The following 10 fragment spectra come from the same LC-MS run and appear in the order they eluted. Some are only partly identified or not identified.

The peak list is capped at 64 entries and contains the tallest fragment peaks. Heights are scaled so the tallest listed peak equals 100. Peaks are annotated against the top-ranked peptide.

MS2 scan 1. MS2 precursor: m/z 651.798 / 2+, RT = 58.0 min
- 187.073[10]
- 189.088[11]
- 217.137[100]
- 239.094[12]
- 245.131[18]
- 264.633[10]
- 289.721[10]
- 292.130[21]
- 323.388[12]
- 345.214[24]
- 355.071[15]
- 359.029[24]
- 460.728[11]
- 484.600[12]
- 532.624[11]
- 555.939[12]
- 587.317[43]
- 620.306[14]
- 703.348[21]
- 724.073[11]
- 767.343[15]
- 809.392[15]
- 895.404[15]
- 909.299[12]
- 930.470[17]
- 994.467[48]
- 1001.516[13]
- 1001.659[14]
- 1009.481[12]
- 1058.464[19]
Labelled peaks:
mz,ion
345.214,y3
620.306,y5
767.343,y6
895.404,y7
1058.464,y8
245.131,b2
703.348,y6-CH4SO
994.467,y8-CH4SO
217.137,a2
Shortlist:
- MIYQM[Oxidation]QM[Oxidation]PTK	99%

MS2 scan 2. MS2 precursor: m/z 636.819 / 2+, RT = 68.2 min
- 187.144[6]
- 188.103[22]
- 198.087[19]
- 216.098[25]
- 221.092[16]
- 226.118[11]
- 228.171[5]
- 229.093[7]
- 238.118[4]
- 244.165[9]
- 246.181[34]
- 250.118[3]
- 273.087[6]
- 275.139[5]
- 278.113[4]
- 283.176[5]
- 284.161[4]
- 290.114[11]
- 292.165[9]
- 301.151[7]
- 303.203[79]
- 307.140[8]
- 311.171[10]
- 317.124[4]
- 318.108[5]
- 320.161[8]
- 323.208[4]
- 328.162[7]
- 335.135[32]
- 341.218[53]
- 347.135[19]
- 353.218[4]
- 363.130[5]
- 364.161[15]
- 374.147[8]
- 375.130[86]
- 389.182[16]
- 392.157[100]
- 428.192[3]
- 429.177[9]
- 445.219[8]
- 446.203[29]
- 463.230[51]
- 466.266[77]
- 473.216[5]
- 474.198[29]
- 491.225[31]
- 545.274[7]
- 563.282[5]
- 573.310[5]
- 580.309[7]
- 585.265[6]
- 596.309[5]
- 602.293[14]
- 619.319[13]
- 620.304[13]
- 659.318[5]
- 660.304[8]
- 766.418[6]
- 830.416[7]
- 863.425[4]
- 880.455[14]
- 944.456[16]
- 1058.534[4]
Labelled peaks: nothing assigned
Shortlist: unidentified

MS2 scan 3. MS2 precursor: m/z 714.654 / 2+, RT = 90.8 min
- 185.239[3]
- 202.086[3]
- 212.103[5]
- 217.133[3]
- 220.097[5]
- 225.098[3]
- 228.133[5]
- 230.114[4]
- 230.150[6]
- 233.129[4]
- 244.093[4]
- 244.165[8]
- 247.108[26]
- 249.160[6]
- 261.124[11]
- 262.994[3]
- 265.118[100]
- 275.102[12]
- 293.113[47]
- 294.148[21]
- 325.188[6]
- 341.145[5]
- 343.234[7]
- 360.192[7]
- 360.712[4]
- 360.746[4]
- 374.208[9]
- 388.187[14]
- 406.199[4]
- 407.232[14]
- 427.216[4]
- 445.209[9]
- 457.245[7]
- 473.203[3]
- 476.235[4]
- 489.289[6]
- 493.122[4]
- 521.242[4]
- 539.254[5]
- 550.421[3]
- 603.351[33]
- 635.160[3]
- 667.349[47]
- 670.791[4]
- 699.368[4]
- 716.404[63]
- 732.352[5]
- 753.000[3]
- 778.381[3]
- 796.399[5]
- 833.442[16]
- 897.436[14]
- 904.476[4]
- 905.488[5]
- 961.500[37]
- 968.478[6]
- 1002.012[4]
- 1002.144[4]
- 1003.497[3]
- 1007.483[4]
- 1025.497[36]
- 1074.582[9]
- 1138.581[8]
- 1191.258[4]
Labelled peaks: nothing assigned
Shortlist: unknown

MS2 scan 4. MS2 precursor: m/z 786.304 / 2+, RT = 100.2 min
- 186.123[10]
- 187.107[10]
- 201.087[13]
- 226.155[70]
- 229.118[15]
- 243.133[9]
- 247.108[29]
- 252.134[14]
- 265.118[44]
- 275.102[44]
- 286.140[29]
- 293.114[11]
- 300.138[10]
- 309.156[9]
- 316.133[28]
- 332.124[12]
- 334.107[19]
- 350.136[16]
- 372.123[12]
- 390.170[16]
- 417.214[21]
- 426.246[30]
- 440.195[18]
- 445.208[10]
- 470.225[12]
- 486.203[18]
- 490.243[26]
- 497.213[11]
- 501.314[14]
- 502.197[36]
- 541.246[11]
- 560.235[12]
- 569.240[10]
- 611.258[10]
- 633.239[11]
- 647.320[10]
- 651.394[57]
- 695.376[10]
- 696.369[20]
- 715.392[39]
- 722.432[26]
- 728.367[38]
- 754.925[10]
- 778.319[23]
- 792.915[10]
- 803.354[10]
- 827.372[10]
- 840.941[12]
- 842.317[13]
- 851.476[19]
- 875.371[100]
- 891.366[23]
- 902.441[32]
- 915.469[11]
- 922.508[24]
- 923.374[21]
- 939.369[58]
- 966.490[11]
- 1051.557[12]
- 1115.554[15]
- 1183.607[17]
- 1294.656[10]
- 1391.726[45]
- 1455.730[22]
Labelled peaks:
mz,ion
842.317,y9
939.369,y10
334.107,b3
502.197,b5
633.239,b6
265.118,y2-CH4SO
778.319,y9-CH4SO
875.371,y10-CH4SO
569.240,b6-CH4SO
923.374,b10-H2O
Shortlist:
- ADM[Oxidation]PAMPPGGMGGGM[Oxidation]Y	45%
- ADM[Oxidation]PAMPPGGM[Oxidation]GGGMY	40%
The fragments leave the site open.
Probable co-eluting peptide: M[Oxidation]EIPAIPASPQGMSK, charge 2, m/z 786.89; its peaks: b3 390.170, y6 647.320, y9 902.441, y12 1183.607

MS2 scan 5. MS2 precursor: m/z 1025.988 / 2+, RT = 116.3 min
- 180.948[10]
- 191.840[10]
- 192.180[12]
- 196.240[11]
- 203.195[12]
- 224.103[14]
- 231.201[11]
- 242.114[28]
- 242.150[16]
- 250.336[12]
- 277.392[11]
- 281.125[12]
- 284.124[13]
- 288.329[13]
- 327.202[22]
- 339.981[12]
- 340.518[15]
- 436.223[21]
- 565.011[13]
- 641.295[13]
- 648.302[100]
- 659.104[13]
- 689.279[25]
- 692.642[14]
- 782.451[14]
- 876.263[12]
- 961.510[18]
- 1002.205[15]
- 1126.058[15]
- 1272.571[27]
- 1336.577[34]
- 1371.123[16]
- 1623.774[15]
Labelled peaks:
mz,ion
436.223,y4
648.302,y6
1336.577,y12
1272.571,y12-CH4SO
242.114,b3-H2O
284.124,int. PDA
689.279,int. PEM[Oxidation]LSD
Shortlist:
- ATSIQLTPEM[Oxidation]LSDPDAMSK	60%

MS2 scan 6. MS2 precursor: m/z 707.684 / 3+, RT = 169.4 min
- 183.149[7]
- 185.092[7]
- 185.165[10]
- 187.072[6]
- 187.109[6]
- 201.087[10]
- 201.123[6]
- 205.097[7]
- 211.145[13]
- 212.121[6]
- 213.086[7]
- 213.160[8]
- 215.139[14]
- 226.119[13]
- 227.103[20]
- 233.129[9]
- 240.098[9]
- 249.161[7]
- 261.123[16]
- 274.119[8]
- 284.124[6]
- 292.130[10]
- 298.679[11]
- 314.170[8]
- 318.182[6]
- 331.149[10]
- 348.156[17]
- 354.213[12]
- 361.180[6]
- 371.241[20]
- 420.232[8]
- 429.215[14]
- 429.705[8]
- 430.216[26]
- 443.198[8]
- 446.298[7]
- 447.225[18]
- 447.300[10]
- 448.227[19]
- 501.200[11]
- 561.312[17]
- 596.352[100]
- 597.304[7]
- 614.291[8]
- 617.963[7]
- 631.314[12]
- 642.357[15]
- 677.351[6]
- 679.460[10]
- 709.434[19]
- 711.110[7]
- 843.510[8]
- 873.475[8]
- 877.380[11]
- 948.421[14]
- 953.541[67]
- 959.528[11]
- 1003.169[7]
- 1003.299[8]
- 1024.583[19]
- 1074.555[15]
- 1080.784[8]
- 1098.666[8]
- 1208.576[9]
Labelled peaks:
mz,ion
371.241,y3
596.352,y5
298.679,y5++
709.434,y6
959.528,y8
1074.555,y9
631.314,b5
877.380,b7
948.421,b8
354.213,y3-NH3
501.200,b4-NH3
614.291,b5-NH3
Shortlist:
- QIM[Oxidation]ELMDAVDSYIPQPVR	90%

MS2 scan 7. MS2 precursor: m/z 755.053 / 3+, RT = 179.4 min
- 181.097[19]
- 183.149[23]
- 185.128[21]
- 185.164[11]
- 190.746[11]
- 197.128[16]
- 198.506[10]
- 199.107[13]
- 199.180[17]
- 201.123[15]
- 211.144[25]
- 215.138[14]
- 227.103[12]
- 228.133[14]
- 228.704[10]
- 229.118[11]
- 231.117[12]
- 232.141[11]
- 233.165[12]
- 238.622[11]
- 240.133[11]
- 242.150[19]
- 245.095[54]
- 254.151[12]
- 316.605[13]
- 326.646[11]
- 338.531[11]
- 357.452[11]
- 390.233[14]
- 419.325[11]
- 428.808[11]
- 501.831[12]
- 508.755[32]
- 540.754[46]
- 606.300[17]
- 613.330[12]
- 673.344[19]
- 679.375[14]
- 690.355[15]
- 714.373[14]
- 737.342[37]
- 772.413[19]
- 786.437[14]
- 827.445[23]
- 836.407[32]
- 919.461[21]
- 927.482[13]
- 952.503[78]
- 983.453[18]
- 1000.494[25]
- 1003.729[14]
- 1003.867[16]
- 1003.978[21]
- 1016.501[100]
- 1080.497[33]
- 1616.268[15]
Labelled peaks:
mz,ion
606.300,y5
737.342,y6
836.407,y7
983.453,y8
1080.497,y9
540.754,y9++
185.128,b2
242.150,b3
827.445,b8
673.344,y6-CH4SO
772.413,y7-CH4SO
1016.501,y9-CH4SO
508.755,y9-CH4SO++
679.375,b7-NH3
Shortlist:
- LAGLLNNMVASVPM[Oxidation]VMNAVM[Oxidation]R	90%

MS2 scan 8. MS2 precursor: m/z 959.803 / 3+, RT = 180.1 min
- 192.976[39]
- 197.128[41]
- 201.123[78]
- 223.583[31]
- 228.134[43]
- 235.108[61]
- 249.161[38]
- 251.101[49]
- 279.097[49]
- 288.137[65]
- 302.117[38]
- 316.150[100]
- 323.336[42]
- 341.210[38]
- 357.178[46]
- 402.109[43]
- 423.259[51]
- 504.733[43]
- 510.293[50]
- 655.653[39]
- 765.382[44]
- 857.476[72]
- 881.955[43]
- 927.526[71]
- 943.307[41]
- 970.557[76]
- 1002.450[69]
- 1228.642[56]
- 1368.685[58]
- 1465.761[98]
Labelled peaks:
mz,ion
423.259,y3
510.293,y4
857.476,y7
970.557,y8
1228.642,y10
765.382,y13++
357.178,b4
1465.761,y13-CH4SO
288.137,int. MGV
302.117,int. PGM[Oxidation]
Shortlist:
- GIEGVYAEEMGVLPGM[Oxidation]EELFSLSYIK	85%

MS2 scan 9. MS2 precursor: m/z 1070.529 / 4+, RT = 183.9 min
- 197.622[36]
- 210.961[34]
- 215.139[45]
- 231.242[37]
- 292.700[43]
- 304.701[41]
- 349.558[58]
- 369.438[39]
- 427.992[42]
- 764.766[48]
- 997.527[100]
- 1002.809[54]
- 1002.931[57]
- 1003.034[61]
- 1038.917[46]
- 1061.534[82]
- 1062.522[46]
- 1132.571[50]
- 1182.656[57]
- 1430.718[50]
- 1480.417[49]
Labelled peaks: nothing assigned
Shortlist: not identified

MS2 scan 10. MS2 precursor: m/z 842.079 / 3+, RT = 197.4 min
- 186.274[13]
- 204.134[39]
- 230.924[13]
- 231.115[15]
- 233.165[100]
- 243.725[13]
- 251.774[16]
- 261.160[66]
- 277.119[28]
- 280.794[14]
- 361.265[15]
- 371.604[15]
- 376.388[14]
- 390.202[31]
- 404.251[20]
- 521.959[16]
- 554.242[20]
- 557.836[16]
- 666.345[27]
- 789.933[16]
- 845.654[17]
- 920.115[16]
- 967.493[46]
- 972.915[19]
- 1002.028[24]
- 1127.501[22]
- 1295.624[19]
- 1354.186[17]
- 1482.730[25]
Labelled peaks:
mz,ion
204.134,y2
404.251,y4
666.345,y6
967.493,y9
1482.730,y13
261.160,b2
390.202,b3
233.165,a2
231.115,int. VM
277.119,int. FE
Shortlist:
- IFEVMVEGHWETVGMLFDSLGK	90%

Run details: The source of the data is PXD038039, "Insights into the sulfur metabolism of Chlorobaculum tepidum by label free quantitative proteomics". Source species: Chlorobaculum tepidum TLS. Conditions of this sample: material: whole cell lysate; time: 40 hours post incubation. The proteins had been digested by trypsin. Fragmentation method: HCD.